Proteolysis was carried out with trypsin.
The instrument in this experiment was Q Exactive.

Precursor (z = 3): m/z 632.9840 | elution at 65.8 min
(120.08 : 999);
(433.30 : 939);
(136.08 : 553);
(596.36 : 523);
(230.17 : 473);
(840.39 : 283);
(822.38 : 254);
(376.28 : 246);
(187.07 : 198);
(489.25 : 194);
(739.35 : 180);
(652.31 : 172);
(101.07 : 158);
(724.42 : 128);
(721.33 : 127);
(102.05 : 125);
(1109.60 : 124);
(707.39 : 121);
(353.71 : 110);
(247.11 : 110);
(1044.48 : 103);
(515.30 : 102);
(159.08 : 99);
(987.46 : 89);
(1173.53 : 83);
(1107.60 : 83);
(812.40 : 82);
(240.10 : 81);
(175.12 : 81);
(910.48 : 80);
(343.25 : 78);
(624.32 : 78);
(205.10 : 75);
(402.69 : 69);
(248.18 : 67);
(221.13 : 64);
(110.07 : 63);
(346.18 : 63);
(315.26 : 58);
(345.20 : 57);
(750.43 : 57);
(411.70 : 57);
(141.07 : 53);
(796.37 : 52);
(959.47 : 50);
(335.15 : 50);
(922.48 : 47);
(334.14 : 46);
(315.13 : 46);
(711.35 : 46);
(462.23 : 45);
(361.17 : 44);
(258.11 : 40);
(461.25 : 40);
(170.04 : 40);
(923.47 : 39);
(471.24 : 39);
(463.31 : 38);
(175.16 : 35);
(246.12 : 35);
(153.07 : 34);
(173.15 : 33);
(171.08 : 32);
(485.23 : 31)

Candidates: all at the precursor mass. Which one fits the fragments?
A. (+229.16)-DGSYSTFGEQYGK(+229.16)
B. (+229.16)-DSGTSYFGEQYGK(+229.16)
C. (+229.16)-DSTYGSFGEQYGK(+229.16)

(+229.16)-DGSYSTFGEQYGK(+229.16) (A). Totals of matched b and y ions: 13 for A, 11 for B and 10 for C.

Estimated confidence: 0.99
Ions assigned:
120.08 Imm-F
433.30 y2
136.08 Imm-Y
596.36 y3
230.17 tag ion
840.39 b6
822.38 b6-H2O
376.28 y1
187.07 int. GE
489.25 b3
739.35 b5
652.31 b4
101.07 Imm-Q
724.42 y4
721.33 b5-H2O
102.05 Imm-E
707.39 y4-NH3
1044.48 b8
159.08 int. GE-CO
987.46 b7
1173.53 b9
812.40 a6
240.10 int. EQ-H2O
910.48 y6
624.32 a4
205.10 int. FG
345.20 b1
959.47 a7
334.14 int. FGE
315.13 int. GEQ
711.35 a5
258.11 int. EQ
461.25 a3
471.24 b3-H2O